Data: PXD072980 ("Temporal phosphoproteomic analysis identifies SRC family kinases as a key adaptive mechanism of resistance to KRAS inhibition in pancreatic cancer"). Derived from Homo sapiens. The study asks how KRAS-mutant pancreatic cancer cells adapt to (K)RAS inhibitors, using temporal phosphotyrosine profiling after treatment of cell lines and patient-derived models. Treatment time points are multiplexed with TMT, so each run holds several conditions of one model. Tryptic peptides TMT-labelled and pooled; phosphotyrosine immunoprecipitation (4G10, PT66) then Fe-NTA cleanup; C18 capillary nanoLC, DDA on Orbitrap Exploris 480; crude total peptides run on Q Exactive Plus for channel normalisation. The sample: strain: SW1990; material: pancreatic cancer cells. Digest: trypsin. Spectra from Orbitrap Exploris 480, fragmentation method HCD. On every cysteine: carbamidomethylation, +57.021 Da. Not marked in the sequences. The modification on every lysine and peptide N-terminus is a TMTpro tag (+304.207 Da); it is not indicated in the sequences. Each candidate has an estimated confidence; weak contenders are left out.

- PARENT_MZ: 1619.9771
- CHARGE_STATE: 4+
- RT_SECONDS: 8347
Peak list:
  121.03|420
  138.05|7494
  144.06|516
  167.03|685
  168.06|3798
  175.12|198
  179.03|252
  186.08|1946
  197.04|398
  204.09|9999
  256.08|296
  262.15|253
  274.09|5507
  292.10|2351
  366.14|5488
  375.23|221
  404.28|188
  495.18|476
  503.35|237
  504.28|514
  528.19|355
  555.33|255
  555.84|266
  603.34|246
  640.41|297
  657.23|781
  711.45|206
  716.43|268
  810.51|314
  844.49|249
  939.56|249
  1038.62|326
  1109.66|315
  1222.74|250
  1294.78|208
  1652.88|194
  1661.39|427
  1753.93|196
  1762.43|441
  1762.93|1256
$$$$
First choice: unknown
Measured neutral mass: 6475.879 Da